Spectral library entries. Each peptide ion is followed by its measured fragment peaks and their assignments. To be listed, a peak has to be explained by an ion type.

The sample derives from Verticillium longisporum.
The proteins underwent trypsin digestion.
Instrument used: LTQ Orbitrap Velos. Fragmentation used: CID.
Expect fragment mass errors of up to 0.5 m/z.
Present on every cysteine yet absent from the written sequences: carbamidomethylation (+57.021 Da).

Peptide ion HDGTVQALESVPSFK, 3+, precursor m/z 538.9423
411.7/0.436 [b8^2]
467.3/0.258 [b9-H2O^2]
476.3/0.549 [b9^2]
519.9/1.000 [b10^2]
560.3/0.524 [y5-NH3 or b11-H2O^2]
577.4/0.321 [y5]
638.4/0.142 [b6]
709.5/0.690 [b7]
735.1/0.180 [b14^2]
793.4/0.358 [y7]
Assignment confidence: high

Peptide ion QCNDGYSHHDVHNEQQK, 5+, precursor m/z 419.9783
136.1/0.046 [Y immonium]
453.7/1.000 [y11^3]
508.3/0.905 [y12^3]
518.2/0.085 [b4]
527.4/0.483 [y13^3]
532.2/0.043 [y4]
Assignment confidence: high

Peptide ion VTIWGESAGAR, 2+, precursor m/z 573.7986
201.1/0.031 [b2]
246.3/0.033 [y2]
296.2/0.110 [b3-H2O]
303.3/0.129 [y3]
374.4/0.105 [y4]
417.2/0.021 [y8^2]
461.3/0.152 [y5]
472.3/0.108 [a4]
473.9/0.386 [y9^2]
500.2/0.186 [b4]
501.3/0.014 [b4 isotope]
524.3/0.041 [y10^2]
539.2/0.047 [b5-H2O]
557.2/0.056 [b5]
558.4/0.014 [b5 isotope]
564.9/0.219 [parent-H2O^2]
590.4/0.118 [y6]
647.4/0.861 [y7]
668.4/0.088 [b6-H2O]
669.5/0.039 [b6-H2O isotope]
686.2/0.045 [b6]
833.5/1.000 [y8]
844.3/0.056 [b8]
901.4/0.028 [b9]
946.4/0.272 [y9]
954.5/0.020 [b10-H2O]
972.4/0.027 [b10]
Assignment confidence: high

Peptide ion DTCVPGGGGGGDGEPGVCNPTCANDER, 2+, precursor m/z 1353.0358
533.3/0.013 [y4]
555.3/0.046 [b5-H2O]
604.4/0.018 [y5]
764.4/0.020 [y6]
962.4/0.119 [y8]
963.5/0.016 [y8 isotope]
1030.3/0.030 [b12]
1076.6/0.076 [y9]
1077.6/0.017 [y9 isotope]
1106.8/0.090 [y23-H2O^2 or y23-NH3^2]
1115.7/1.000 [y23^2]
1165.2/0.095 [y24^2]
1198.3/0.083 [b14-H2O]
1199.5/0.019 [b14-H2O isotope]
1216.5/0.259 [b14]
1217.5/0.045 [b14 isotope]
1236.5/0.075 [y10]
1237.5/0.016 [y10 isotope]
1245.1/0.038 [y25^2]
1335.4/0.052 [y11]
1336.3/0.024 [y11 isotope]
1469.6/0.059 [b17]
1489.7/0.478 [y13]
1490.7/0.102 [y13 isotope]
1629.5/0.033 [b18]
1675.6/0.137 [y15]
1743.8/0.052 [b19]
Assignment confidence: high

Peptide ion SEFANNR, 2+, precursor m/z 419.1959
189.1/0.092 [a2]
199.2/0.013 [b2-H2O]
217.1/0.318 [b2]
289.3/0.019 [y2]
311.2/0.092 [y5^2]
364.3/0.062 [b3]
403.3/0.105 [y3]
410.4/0.179 [parent-H2O^2]
435.2/0.033 [b4]
474.3/0.202 [y4]
621.4/1.000 [y5]
622.4/0.029 [y5 isotope]
Assignment confidence: high

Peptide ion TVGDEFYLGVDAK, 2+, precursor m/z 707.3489
333.3/0.090 [y3]
489.4/0.236 [y5]
602.4/0.294 [y6]
698.2/0.656 [parent-H2O^2]
912.6/0.233 [y8]
1063.6/0.144 [b10-H2O]
1156.7/0.200 [y10]
1213.6/1.000 [y11]
1214.4/0.091 [y11 isotope]
Assignment confidence: high